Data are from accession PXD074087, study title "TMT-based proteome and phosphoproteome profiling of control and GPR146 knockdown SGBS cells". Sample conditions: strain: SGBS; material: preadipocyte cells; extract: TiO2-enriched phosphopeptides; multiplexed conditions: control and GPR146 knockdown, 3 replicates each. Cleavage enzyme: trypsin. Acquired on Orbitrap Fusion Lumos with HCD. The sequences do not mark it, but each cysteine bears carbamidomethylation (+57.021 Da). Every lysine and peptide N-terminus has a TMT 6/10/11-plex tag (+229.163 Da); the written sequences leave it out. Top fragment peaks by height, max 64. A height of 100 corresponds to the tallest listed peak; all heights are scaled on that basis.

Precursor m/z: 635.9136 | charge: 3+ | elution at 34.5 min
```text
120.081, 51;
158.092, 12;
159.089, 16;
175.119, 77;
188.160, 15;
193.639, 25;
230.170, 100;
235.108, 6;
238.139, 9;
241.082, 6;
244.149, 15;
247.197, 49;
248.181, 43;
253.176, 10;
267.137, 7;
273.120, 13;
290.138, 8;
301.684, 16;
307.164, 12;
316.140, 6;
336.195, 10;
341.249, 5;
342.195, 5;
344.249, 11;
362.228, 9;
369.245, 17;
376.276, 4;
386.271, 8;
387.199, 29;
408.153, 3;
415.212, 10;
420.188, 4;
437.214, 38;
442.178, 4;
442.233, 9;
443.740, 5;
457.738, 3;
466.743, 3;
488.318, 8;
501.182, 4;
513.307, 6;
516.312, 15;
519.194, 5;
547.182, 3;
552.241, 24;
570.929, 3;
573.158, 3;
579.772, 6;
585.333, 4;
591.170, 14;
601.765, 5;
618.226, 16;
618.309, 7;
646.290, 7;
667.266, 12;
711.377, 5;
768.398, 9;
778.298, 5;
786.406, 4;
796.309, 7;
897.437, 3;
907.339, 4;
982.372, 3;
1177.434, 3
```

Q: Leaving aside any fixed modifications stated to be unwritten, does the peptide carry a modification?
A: Yes. To report: phosphorylation on S3 and phosphorylation on S4.

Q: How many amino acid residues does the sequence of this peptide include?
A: Residue count: 13.

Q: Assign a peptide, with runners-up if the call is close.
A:
#1 RFS(+79.97)S(+79.97)GGEEDDFDR [0.99]

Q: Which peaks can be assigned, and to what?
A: {"175.119": "y1", "437.214": "y3", "552.241": "y4", "667.266": "y5", "796.309": "y6", "982.372": "y8", "386.271": "b1", "193.639": "b1(2+)", "158.092": "y1-NH3", "273.120": "y2-NH3", "420.188": "y3-NH3", "778.298": "y6-H2O", "516.312": "b2-NH3", "301.684": "b3-H3PO4(2+)", "120.081": "immonium F", "230.170": "intact tag"}

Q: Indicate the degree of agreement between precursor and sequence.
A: theoretical_mz=635.9133; error=+0.4 ppm.

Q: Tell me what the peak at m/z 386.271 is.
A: m/z 386.271 is assigned as b1, that is, the first residue (R), charge 1+.